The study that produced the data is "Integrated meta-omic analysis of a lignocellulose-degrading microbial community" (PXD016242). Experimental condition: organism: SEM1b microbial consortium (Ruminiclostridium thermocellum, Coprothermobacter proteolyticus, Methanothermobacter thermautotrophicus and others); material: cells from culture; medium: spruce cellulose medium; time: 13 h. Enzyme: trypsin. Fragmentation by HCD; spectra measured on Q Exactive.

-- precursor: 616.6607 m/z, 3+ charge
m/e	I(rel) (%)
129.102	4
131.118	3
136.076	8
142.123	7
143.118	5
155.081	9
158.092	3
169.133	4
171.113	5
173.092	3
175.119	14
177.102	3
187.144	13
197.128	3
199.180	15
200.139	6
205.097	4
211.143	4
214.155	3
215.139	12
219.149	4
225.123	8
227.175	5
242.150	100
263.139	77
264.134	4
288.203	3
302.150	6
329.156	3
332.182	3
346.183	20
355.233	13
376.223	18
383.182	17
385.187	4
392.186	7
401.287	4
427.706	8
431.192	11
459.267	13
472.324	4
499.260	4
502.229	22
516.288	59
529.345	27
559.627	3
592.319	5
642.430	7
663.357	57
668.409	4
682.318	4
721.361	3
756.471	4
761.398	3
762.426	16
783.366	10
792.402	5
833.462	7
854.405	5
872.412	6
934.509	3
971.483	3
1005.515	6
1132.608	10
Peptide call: LTPGFEAPTTAVFGLGNR (99%)
Precursor error: +1.4 ppm
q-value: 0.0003
Source protein: Glutamine synthetase, glutamate--ammonia ligase (glnA, B5Y9Y6)
Taxon: Coprothermobacter proteolyticus
Interpreted peaks: 175.12 y1 | 346.18 y3 | 459.27 y4 | 663.36 y6 | 332.18 y6 2+ | 762.43 y7 | 833.46 y8 | 934.51 y9 | 1132.61 y11 | 215.14 b2 | 158.09 y1-NH3 | 329.16 y3-NH3 | 499.26 y5-NH3 | 197.13 b2-H2O | 187.14 a2 | 302.15 int(PGF) | 431.19 int(PGFE) | 502.23 int(PGFEA)